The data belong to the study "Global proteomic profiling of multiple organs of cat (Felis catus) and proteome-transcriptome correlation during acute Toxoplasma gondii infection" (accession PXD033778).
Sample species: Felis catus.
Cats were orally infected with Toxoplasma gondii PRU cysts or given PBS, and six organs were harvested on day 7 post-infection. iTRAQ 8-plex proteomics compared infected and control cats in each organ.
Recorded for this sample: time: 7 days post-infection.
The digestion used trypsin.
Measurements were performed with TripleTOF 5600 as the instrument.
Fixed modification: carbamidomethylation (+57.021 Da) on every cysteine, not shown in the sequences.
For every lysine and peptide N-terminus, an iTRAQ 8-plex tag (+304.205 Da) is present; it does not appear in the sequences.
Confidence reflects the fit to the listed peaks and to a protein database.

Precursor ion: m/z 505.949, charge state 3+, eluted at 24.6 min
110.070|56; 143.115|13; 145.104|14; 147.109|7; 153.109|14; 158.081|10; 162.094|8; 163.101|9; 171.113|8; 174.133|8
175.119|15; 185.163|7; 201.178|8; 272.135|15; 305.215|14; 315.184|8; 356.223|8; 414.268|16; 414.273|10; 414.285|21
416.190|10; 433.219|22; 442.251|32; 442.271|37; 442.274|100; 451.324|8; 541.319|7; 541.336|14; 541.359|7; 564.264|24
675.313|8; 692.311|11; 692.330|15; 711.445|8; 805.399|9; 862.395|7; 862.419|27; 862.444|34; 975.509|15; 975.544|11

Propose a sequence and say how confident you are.
HVIGLQMGSNR [almost certain, 99%]

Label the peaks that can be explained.
175.119 = y1; 433.219 = y4; 564.264 = y5; 692.311 = y6; 805.399 = y7; 862.419 = y8; 975.509 = y9; 442.271 = b1; 541.336 = b2; 711.445 = b4; 356.223 = b4^2; 272.135 = y2-NH3; 416.190 = y4-NH3; 414.273 = a1; 171.113 = internal IG; 110.070 = Imm-H

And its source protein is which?
Transgelin (TAGLN, A0ABI8ADB1), residues 202 to 212.

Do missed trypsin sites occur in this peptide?
No.

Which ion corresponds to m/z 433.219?
m/z 433.219 is due to y4, that is, the last 4 residues (GSNR), charge 1+.

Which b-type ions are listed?
b1, b2 and b4.